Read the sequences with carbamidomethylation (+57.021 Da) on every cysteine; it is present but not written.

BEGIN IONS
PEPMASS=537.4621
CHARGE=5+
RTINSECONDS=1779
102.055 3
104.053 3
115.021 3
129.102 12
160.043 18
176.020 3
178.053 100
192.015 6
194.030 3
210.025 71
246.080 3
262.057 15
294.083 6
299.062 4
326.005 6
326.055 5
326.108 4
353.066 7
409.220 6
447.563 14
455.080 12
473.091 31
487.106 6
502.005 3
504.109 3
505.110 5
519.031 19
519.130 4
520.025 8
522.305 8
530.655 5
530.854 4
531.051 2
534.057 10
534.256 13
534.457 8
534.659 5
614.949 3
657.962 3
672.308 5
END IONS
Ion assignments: 102.055 imm E; 104.053 imm M; 409.220 y3; 447.563 y11 3+; 522.305 y4; 534.057 precursor-NH3 5+; 534.256 precursor-NH3 5+ isotope; 534.457 precursor-NH3 5+ 2nd isotope; 534.659 precursor-NH3 5+ 3rd isotope; 614.949 y15 3+; 657.962 y16 3+; 672.308 b11 2+
What it could be: {"KRLEGQEEEEDNRDSSMKLSFR": 0.60}

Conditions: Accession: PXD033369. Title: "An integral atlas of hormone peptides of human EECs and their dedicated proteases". The analysed material came from Homo sapiens. Prep note: protease digestion skipped. Mass spectrometer: Orbitrap Exploris 480.